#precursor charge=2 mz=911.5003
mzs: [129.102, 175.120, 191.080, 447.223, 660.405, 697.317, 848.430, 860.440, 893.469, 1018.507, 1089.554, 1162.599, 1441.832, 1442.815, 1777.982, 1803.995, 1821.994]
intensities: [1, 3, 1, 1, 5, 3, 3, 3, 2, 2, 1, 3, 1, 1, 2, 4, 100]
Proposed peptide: SRHPQVTVAADTGTLIR - 0.60
Fragment matches: 175.120 y1; 660.405 y6; 1162.599 b11; 1821.994 precursor

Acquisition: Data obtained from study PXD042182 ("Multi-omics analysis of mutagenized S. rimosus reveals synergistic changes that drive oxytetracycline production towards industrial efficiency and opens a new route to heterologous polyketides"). The sample under study is from Streptomyces rimosus subsp. rimosus. Conditions of this sample: material: cells. The protease here was trypsin. The mass spectrometer was Q Exactive HF. These are deconvoluted peaks, so an ion of higher charge, the precursor included, can appear at its 1+ m/z.